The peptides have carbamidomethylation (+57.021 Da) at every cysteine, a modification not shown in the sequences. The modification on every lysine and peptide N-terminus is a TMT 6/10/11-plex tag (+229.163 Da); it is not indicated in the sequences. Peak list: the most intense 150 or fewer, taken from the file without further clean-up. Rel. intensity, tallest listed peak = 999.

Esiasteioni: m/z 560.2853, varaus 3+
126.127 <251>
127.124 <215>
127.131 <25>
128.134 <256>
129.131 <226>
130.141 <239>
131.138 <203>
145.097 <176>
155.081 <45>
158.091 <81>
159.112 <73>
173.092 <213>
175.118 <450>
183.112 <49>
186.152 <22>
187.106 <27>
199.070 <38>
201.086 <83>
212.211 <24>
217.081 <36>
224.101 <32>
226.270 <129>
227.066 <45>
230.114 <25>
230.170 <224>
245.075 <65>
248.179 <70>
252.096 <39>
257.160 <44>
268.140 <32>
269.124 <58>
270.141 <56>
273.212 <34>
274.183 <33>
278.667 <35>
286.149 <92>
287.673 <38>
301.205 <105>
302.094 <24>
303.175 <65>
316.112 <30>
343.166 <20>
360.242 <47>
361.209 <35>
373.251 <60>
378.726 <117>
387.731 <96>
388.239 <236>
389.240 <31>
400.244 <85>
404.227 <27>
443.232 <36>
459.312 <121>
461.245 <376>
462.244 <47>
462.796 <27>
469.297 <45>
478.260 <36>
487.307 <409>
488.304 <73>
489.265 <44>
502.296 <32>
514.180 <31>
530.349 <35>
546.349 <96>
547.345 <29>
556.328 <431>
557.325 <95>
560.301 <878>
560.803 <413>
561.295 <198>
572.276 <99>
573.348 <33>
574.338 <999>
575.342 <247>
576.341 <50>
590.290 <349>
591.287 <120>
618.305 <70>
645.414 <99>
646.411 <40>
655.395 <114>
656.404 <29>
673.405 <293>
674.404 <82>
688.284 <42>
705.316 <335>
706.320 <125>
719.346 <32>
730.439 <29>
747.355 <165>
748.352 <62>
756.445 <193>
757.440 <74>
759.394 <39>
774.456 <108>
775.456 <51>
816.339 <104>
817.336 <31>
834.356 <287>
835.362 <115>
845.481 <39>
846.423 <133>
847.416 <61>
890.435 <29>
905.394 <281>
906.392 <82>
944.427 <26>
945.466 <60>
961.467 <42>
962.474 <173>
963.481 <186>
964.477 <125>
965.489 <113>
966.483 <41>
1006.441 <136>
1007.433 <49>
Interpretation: ASVSVTAEDEGTQR, probability 99%
Modified residues: only the fixed ones
Elemental formula: C65[13C]4H116N19[15N]O28
Monoisotopic mass: 1677.8372 Da
Error: -1.9 ppm
Share of listed intensity explained: 66%
Bond coverage: 13 of 13
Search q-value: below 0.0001
Protein: Intercellular adhesion molecule 1 (ICAM1, P05362)
Position in protein: 274-287
Organism: Homo sapiens
Precursor neutral mass: 1677.834 Da
Stretches of unproven order: none
Fragment ions:
| m/z | ion |
|---|---|
| 175.12 | y1 |
| 303.18 | y2 |
| 404.23 | y3 |
| 461.25 | y4 |
| 590.29 | y5 |
| 705.32 | y6 |
| 834.36 | y7 |
| 905.39 | y8 |
| 1006.44 | y9 |
| 301.21 | b1 |
| 388.24 | b2 |
| 487.31 | b3 |
| 574.34 | b4 |
| 673.41 | b5 |
| 774.46 | b6 |
| 845.48 | b7 |
| 158.09 | y1-NH3 |
| 286.15 | y2-NH3 |
| 443.23 | y4-H2O |
| 572.28 | y5-H2O |
| 688.28 | y6-NH3 |
| 816.34 | y7-H2O |
| 469.30 | b3-H2O |
| 556.33 | b4-H2O |
| 655.40 | b5-H2O |
| 756.45 | b6-H2O |
| 273.21 | a1 |
| 360.24 | a2 |
| 459.31 | a3 |
| 645.41 | a5 |
| 145.10 | int. TA-CO |
| 155.08 | int. TA-H2O |
| 159.11 | int. SV-CO |
| 173.09 | int. TA |
| 187.11 | int. SV |
| 201.09 | int. AE |
| 217.08 | int. ED-CO |
| 227.07 | int. ED-H2O |
| 230.11 | int. TQ |
| 245.08 | int. ED |
| 316.11 | int. AED |
| 230.17 | intact tag |
| 126.13 | reporter |
| 127.12 | reporter |
| 127.13 | reporter |
| 128.13 | reporter |
| 129.13 | reporter |
| 130.14 | reporter |
| 131.14 | reporter |
| 389.24 | b2 iso1 |
| 462.24 | y4 iso1 |
| 575.34 | b4 iso1 |
| 576.34 | b4 iso2 |
| 656.40 | b5-H2O iso1 |
| 674.40 | b5 iso1 |
| 706.32 | y6 iso1 |
| 775.46 | b6 iso1 |
| 817.34 | y7-H2O iso1 |
| 835.36 | y7 iso1 |
| 906.39 | y8 iso1 |

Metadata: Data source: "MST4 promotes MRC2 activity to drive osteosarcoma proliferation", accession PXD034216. The sample was obtained from Homo sapiens. Experimental condition: strain: SaOS-2; material: osteosarcoma cells; tmt mix: MST4 overexpression and empty vector control, three replicates each. Digestion of the proteins employed trypsin. Mass spectrometer: Orbitrap Fusion. Fragmentation method: HCD.